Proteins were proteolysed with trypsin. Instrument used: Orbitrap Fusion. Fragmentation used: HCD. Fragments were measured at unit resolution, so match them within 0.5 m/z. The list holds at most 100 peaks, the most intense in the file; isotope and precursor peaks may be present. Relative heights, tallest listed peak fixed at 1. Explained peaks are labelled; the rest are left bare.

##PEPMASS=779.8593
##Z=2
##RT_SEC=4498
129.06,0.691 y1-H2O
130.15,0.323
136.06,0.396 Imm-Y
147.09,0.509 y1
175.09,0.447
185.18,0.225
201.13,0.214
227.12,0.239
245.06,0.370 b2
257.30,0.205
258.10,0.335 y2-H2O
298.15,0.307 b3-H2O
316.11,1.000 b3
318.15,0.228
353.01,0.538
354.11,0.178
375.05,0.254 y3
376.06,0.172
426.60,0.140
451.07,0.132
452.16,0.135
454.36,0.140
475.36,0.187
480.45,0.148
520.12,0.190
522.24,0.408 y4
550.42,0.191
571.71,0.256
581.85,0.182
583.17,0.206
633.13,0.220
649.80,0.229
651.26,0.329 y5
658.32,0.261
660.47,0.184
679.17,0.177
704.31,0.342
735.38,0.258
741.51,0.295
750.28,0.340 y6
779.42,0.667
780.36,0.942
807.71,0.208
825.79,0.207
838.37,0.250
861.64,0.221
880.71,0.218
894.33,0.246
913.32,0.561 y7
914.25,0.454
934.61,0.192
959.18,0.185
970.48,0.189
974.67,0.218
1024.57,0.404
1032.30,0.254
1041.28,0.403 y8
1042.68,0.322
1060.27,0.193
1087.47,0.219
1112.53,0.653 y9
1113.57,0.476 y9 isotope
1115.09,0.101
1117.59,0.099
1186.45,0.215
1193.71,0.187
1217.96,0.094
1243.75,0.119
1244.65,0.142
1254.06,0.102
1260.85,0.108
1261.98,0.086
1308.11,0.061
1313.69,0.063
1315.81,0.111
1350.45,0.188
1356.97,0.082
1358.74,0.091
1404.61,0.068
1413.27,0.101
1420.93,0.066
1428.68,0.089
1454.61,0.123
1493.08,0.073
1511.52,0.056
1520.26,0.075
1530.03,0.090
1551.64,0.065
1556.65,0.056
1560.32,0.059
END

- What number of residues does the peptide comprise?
  Residue count: 13.

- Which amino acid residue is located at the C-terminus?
  Lysine (K).

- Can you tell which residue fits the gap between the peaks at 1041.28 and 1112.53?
  Subtraction gives 71.25, which matches the residue mass of alanine (A) (71.04).

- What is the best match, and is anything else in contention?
  - EDAMAQYVEFVEK [0.99]

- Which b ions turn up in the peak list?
  b2 and b3.

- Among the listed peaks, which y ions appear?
  y1, y3, y4, y5, y6, y7, y8 and y9.